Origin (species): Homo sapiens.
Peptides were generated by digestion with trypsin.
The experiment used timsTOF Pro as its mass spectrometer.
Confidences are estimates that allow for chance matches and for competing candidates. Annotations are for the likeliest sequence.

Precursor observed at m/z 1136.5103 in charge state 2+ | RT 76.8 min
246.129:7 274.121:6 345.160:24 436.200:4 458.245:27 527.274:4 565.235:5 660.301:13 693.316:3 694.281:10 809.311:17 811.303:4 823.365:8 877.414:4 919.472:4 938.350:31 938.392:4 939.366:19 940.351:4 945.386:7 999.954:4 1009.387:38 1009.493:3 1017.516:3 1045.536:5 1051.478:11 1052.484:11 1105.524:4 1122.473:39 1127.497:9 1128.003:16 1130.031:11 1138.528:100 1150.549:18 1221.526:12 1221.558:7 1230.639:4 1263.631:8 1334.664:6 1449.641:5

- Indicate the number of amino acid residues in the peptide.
  Residue count: 19.

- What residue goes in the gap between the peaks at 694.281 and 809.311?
  The difference is 115.030, which corresponds to aspartate (D), residue mass 115.027.

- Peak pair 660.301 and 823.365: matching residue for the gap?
  The gap comes to 163.064. The residue that fits is tyrosine (Y), residue mass 163.063.

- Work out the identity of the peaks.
  a2 (246.13); b2 (274.12); b3 (345.16); y3 (436.20); b4 (458.25); y4 (565.24); b6 (660.30); y5 (694.28); y6 (809.31); b7 (823.37); y7 (938.35); b8 (938.39); y8-CH4SO (945.39); y17²⁺ (999.95); y8 (1009.39); b9 (1051.48); b9 13C (1052.48); y9 (1122.47); prec-H2O²⁺ (1127.50); prec-NH3²⁺ (1128.00); b10 (1150.55); y10 (1221.53); b11 (1263.63); b12 (1334.66); y12 (1449.64)

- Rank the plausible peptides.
  C[Propionamide]VALSDYDLVLAEDEEM[Oxidation]NR (confident, 99%)

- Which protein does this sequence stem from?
  Guanine nucleotide-binding protein G(i) subunit alpha-3 (GNAI3, P08754), residues 224 to 242 (not unique: other genes encoding it, 1).

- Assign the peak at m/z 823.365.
  The peak at m/z 823.365 is b7: the first 7 residues (CVALSDY), charge 1+.

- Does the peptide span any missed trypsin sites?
  It has none.

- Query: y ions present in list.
  y3, y4, y5, y6, y7, y8, y9, y10, y12 and y17.